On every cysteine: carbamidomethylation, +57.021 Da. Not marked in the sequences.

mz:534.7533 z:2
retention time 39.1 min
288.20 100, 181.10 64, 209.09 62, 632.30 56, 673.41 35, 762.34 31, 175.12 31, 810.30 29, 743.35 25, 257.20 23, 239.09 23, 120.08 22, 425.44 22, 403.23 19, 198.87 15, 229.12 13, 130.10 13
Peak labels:
| m/z | ion |
|---|---|
| 175.12 | y1 |
| 288.20 | y2 |
| 403.23 | y3 |
| 632.30 | y5 |
| 209.09 | b2 |
| 181.10 | a2 |
| 229.12 | int(VE) |
Putative peptide: (-17.03)-QPVENDDLR
Posterior probability: 0.99
Chemical formula: C44H69N13O18
Calculated mass: 1067.4884 Da
Matched intensity: 59%
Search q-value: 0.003
Protein match: Putative K(+)-stimulated pyrophosphate-energized sodium pump (hppA, A0AA87NN75)
Protein positions: 34-42
Measured neutral mass: 1067.492 Da

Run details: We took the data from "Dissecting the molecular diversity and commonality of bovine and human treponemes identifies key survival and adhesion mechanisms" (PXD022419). Sample details: material: cell pellet. Proteins were proteolysed with trypsin. The mass spectrometer was Q Exactive.